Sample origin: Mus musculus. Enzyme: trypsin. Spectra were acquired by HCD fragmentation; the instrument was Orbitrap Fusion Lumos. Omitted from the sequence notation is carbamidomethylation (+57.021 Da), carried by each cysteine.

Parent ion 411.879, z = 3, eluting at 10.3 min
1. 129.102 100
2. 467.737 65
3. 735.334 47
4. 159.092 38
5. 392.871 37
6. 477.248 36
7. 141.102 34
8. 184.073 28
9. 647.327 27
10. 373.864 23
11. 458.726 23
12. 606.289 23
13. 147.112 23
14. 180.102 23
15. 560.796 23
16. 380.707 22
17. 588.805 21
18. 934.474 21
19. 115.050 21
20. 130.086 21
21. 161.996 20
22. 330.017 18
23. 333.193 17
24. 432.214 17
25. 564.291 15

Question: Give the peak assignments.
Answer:
* 129.102 = y1-H2O
* 130.086 = y1-NH3
* 147.112 = y1
* 159.092 = Imm-W
* 333.193 = y2
* 392.871 = y9(3+)
* 432.214 = y7(2+)
* 458.726 = y8-H2O(2+)
* 467.737 = y8(2+)
* 477.248 = y4
* 588.805 = y9(2+)
* 606.289 = y5
* 735.334 = y6
* 934.474 = y8

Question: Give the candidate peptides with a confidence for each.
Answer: GK[GG]AKEEGSWK
Confidence in the match: very high, 99%
Lower-ranked matches: none found